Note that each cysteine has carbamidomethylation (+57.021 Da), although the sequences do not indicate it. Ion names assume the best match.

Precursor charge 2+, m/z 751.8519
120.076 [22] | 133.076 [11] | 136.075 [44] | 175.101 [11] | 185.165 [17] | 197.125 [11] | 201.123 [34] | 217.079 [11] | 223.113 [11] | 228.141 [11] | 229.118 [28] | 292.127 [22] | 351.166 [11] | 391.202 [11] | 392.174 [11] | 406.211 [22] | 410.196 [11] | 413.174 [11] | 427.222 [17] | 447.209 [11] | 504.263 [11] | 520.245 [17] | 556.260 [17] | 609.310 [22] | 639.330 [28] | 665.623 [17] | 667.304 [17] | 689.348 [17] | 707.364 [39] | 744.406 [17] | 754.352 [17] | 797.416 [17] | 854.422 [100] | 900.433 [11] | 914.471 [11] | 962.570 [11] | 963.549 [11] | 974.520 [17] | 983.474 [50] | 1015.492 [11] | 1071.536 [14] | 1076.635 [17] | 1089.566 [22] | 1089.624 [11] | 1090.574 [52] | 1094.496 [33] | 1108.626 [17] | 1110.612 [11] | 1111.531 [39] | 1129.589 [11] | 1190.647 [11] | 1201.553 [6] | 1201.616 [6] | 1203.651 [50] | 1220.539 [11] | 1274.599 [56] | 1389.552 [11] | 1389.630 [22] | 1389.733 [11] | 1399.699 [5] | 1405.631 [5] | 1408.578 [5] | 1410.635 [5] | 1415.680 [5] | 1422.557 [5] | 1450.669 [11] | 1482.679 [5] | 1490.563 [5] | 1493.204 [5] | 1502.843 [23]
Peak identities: 406.211 is y3; 707.364 is y6; 854.422 is y7; 983.474 is y8; 1111.531 is y9; 556.260 is y9++; 1274.599 is y10; 1389.630 is y11; 229.118 is b2; 392.174 is b3; 520.245 is b4; 1094.496 is y9-NH3; 201.123 is a2; 136.075 is immonium Y
Candidate sequences: {"IDYQEFVAMMQK": "very high"}
Elemental formula: C67H103N15O20S2
Calculated mass: 1501.6945 Da
Error: -3.5 ppm
Measured neutral mass: 1501.689 Da
Residues the ladder does not order: V7-M9, M10-K12

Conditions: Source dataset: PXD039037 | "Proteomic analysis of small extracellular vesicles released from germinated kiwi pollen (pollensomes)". Sample species: Actinidia chinensis. Experimental condition: material: extracellular vesicles from pollen; treatment: germinated pollen; medium: germination medium (10% sucrose, boric acid, calcium nitrate). Digest: trypsin. The instrument in this experiment was TripleTOF 6600.